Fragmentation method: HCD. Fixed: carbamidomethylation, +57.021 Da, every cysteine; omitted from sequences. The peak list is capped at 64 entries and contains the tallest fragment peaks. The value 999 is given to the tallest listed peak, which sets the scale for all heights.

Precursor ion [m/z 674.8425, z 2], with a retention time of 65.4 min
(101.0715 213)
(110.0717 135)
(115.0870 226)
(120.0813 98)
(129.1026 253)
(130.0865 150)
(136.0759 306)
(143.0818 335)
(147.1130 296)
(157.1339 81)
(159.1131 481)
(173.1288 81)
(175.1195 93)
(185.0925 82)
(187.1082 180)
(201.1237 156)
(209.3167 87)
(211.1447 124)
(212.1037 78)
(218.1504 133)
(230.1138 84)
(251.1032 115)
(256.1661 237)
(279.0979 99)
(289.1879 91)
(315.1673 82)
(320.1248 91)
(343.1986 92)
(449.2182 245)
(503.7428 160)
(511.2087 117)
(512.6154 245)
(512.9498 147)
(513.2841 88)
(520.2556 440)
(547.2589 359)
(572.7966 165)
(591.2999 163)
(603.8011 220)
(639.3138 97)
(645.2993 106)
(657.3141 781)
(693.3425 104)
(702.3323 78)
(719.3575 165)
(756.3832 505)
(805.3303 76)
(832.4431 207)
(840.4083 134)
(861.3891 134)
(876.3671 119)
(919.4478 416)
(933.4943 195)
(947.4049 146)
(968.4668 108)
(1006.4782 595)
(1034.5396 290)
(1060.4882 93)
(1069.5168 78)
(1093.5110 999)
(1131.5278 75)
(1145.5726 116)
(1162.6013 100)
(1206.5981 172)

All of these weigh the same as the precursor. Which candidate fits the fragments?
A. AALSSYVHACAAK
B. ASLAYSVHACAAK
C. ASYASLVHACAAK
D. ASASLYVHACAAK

It is A, AALSSYVHACAAK.

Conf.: 0.99
Fragment assignments: immonium H = 110.0717 | a2 = 115.0870 | y1-H2O = 129.1026 | y1-NH3 = 130.0865 | immonium Y = 136.0759 | b2 = 143.0818 | y1 = 147.1130 | y2-NH3 = 201.1237 | y2 = 218.1504 | internal SY = 251.1032 | b3 = 256.1661 | y3 = 289.1879 | b4 = 343.1986 | y4 = 449.2182 | y9²⁺ = 503.7428 | y5 = 520.2556 | y10²⁺ = 547.2589 | y11²⁺ = 603.8011 | y12²⁺ = 639.3138 | y6 = 657.3141 | y7 = 756.3832 | y8 = 919.4478 | y9 = 1006.4782 | b10 = 1060.4882 | y10 = 1093.5110 | b11 = 1131.5278 | y11 = 1206.5981